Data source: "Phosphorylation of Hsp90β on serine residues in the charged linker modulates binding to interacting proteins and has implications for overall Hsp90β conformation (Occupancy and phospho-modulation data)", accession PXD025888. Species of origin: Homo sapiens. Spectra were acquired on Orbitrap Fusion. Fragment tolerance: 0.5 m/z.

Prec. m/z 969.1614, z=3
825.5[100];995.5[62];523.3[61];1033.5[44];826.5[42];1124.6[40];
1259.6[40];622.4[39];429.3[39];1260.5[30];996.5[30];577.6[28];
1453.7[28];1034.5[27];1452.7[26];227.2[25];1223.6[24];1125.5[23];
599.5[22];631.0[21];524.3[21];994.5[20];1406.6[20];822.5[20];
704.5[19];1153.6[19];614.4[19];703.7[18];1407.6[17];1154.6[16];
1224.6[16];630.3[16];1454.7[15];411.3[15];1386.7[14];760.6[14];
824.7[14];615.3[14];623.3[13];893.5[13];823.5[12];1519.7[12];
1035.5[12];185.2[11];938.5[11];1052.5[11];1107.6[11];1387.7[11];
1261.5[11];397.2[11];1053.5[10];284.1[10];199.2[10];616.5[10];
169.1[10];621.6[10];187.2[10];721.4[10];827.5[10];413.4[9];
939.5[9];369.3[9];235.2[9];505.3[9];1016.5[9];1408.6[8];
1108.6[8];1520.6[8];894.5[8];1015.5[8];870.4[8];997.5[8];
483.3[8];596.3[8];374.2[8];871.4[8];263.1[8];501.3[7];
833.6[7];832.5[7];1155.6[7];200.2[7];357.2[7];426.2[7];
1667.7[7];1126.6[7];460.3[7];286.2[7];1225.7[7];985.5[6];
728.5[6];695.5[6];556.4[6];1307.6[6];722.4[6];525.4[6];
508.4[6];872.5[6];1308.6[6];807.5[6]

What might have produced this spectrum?
VPYPVFESNPEFLYVEGLPEGIPFR(+10) (almost certain, 99%)

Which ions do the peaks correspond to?
mz,ion
169.1,a2
185.2,y1
411.3,y3-18
413.4,y7^2
429.3,y3
460.3,b8^2
556.4,b5
599.5,y5
703.7,b12^2
728.5,y6
760.6,b13^2
807.5,y7-18
825.5,y7
826.5,y7 M+1
832.5,b7
938.5,y8
995.5,y9
996.5,y9 M+1
1015.5,b9-18
1016.5,b9-17
1033.5,b9
1034.5,b9 M+1
1124.6,y10
1125.5,y10 M+1
1223.6,y11
1224.6,y11 M+1
1259.6,b11
1260.5,b11 M+1
1386.7,y12
1387.7,y12 M+1
1406.6,b12
1407.6,b12 M+1
1519.7,b13
1520.6,b13 M+1